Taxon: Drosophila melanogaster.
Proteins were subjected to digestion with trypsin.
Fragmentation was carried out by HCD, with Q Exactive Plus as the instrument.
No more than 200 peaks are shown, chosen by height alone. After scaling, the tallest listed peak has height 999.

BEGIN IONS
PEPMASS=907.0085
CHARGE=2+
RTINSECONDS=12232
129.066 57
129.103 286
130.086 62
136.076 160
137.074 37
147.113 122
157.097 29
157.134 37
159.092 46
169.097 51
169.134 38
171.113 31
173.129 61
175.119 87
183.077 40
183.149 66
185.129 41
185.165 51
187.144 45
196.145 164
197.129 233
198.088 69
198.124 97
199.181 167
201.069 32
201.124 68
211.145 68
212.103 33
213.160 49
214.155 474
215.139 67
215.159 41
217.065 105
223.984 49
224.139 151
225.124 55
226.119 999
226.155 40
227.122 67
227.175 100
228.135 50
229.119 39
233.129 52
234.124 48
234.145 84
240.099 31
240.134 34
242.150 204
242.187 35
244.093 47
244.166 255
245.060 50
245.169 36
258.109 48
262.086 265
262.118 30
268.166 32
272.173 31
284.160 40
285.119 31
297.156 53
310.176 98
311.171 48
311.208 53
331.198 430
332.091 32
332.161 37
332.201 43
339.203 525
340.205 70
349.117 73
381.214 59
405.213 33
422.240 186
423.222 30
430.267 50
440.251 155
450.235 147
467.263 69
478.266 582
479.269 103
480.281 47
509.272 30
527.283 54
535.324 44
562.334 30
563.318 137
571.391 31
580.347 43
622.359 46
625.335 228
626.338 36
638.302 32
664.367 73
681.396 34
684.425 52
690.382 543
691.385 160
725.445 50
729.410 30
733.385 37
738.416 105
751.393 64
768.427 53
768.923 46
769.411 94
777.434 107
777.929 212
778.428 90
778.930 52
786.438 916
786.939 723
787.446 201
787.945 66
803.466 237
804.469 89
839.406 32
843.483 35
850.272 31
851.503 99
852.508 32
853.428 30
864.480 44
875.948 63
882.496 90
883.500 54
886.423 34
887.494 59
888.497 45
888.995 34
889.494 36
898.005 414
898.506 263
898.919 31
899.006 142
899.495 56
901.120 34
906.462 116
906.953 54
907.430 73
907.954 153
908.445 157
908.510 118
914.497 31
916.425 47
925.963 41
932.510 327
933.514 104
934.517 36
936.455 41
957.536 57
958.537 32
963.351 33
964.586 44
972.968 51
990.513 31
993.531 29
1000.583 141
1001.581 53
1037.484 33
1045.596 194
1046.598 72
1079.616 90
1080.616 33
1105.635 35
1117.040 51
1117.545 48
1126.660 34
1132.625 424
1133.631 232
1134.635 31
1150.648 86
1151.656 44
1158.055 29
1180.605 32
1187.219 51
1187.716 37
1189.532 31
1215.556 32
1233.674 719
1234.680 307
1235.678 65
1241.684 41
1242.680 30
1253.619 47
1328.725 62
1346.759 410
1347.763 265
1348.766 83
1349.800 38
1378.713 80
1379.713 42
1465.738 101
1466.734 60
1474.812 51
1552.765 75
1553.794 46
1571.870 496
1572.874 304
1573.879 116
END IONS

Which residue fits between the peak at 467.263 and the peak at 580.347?
The spacing comes out at 113.084. That corresponds to leucine or isoleucine (L/I), residue mass 113.084.

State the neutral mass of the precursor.
By the relation M = (m/z − 1.00728) × 2, M is 1812.002 Da.

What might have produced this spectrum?
QLPQLTSLELPYVSPK
Estimated probability: 99%

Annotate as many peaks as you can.
129.103 = y1-H2O | 130.086 = y1-NH3 | 136.076 = Imm-Y | 147.113 = y1 | 173.129 = internal-SL-CO | 183.149 = internal-LP-CO | 187.144 = internal-LT-CO | 197.129 = internal-LT-H2O | 198.124 = internal-PQ-CO | 201.124 = internal-SL | 211.145 = internal-LP | 214.155 = a2 | 215.139 = internal-LT | 215.159 = a2 M+1 | 224.139 = b2-H2O | 225.124 = b2-NH3 | 226.119 = internal-PQ | 226.155 = y2-H2O | 227.122 = internal-PQ M+1 | 242.150 = b2 | 244.166 = y2 | 245.169 = y2 M+1 | 284.160 = internal-VSP | 311.208 = a3 | 331.198 = y3 | 332.201 = y3 M+1 | 339.203 = b3 | 340.205 = b3 M+1 | 430.267 = y4 | 440.251 = internal-PQLT | 450.235 = b4-NH3 | 467.263 = b4 | 527.283 = internal-PQLTS | 562.334 = b5-H2O | 563.318 = b5-NH3 | 580.347 = b5 | 664.367 = b6-NH3 | 681.396 = b6 | 690.382 = y6 | 691.385 = y6 M+1 | 751.393 = b7-NH3 | 768.427 = b7 | 777.434 = y14-H2O(2+) | 777.929 = y14-NH3(2+) | 778.428 = y14-NH3(2+) M+1 | 778.930 = y14-NH3(2+) M+2 | 786.438 = y14(2+) | 786.939 = y14(2+) M+1 | 787.446 = y14(2+) M+2 | 787.945 = y14(2+) M+3 | 803.466 = y7 | 804.469 = y7 M+1 | 864.480 = b8-NH3 | 898.005 = p-H2O(2+) | 898.506 = p-H2O(2+) M+1 | 899.006 = p-H2O(2+) M+2 | 914.497 = y8-H2O | 932.510 = y8 | 933.514 = y8 M+1 | 934.517 = y8 M+2 | 993.531 = b9-NH3 | 1045.596 = y9 | 1046.598 = y9 M+1 | 1105.635 = b10-H2O | 1132.625 = y10 | 1133.631 = y10 M+1 | 1134.635 = y10 M+2 | 1233.674 = y11 | 1234.680 = y11 M+1 | 1235.678 = y11 M+2 | 1346.759 = y12 | 1347.763 = y12 M+1 | 1348.766 = y12 M+2 | 1474.812 = y13 | 1571.870 = y14 | 1572.874 = y14 M+1 | 1573.879 = y14 M+2

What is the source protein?
Serine/threonine-protein kinase mTor (mTor, Q9VK45), residues 2035 to 2050 (not unique: other genes encoding it, 1).

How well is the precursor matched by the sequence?
Compared with the calculated m/z (907.0089), the error amounts to -0.5 ppm.

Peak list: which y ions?
y1, y2, y3, y4, y6, y7, y8, y9, y10, y11, y12, y13 and y14.